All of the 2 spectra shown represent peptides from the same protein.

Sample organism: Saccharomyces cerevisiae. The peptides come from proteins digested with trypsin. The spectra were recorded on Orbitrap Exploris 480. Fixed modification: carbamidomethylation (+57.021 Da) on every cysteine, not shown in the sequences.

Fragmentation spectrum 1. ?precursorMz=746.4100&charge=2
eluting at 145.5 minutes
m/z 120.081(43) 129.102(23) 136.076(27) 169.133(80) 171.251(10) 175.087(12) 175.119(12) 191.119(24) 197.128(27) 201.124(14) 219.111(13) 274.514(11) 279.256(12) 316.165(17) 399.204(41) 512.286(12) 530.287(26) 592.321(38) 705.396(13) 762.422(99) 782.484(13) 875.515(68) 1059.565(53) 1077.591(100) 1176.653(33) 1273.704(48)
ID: AFPVW(ox)LGIGFGVGR
Confidence: probable
Other contenders: none
Peak assignments: 175.119 -> y1, 592.321 -> y6, 705.396 -> y7, 762.422 -> y8, 875.515 -> y9, 1077.591 -> y10, 1176.653 -> y11, 1273.704 -> y12, 219.111 -> b2, 316.165 -> b3, 191.119 -> a2, 169.133 -> internal PV-CO, 197.128 -> internal PV, 399.204 -> internal PVW(ox), 512.286 -> internal PVW(ox)L, 120.081 -> immonium F

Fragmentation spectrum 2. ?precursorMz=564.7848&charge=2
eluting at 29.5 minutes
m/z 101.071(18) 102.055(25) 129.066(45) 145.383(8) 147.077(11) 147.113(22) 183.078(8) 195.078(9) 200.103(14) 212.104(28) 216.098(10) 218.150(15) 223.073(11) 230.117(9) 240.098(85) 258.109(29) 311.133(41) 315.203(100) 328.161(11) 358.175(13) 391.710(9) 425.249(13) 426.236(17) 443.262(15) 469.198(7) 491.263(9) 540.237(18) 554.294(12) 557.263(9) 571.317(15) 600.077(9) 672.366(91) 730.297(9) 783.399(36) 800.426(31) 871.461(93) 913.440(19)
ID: EQAQTQQPAK
Confidence: secure
Other contenders: none
Peak assignments: 147.113 -> y1, 218.150 -> y2, 315.203 -> y3, 443.262 -> y4, 571.317 -> y5, 672.366 -> y6, 800.426 -> y7, 871.461 -> y8, 258.109 -> b2, 425.249 -> y4-H2O, 426.236 -> y4-NH3, 554.294 -> y5-NH3, 783.399 -> y7-NH3, 391.710 -> y7-H2O++, 491.263 -> y9-H2O++, 240.098 -> b2-H2O, 311.133 -> b3-H2O, 540.237 -> b5-H2O, 102.055 -> a1, 230.117 -> a2, 200.103 -> internal QA, 328.161 -> internal QAQ, 358.175 -> internal QTQ, 101.071 -> immonium Q

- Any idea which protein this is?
  MICOS complex subunit MIC10 (MIC10, Q96VH5).

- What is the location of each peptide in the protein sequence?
  EQAQTQQPAK (3-12), AFPVWLGIGFGVGR (64-77).

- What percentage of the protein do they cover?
  The protein has 97 residues and they cover 24 of them (25%).